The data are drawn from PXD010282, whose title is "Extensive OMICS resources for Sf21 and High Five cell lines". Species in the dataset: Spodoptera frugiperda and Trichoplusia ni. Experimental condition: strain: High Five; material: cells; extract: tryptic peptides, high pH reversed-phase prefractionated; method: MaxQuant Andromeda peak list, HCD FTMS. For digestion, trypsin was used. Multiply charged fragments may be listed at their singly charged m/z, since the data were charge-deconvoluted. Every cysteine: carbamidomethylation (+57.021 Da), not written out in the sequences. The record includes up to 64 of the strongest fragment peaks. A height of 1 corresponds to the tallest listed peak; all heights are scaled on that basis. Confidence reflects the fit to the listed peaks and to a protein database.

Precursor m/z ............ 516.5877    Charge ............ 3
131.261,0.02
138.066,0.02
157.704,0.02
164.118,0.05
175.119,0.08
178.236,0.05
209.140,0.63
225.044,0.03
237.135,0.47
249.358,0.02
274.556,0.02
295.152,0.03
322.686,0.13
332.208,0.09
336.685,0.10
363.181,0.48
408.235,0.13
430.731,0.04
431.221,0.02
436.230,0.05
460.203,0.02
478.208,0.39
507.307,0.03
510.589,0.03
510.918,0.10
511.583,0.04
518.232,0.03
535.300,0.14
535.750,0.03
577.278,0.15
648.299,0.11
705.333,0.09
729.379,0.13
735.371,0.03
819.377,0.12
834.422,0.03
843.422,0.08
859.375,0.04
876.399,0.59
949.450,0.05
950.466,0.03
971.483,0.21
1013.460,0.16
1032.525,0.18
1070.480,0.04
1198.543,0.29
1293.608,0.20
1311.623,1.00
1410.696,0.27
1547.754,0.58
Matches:
1. HVLGAGHGNQVN[Deamidated]GMR - 0.99
Modifications: deamidation on N12 | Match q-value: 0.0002 | From protein: Actin-interacting protein 1 (LOC113501771, A0A7E5WEF2) | Location: 361-375 | Species: Trichoplusia ni
Explained peaks: 175.119 = y1; 363.181 = y3; 478.208 = y4; 577.278 = y5; 705.333 = y6; 819.377 = y7; 876.399 = y8; 1013.460 = y9; 1070.480 = y10; 1198.543 = y12; 1311.623 = y13; 1410.696 = y14; 237.135 = b2; 535.300 = b6; 336.685 = b7 2+; 729.379 = b8; 843.422 = b9; 971.483 = b10; 859.375 = y8-NH3; 332.208 = b3-H2O; 209.140 = a2; 507.307 = a6; 510.589 = prec-H2O 3+; 510.918 = prec-NH3 3+; 1547.754 = prec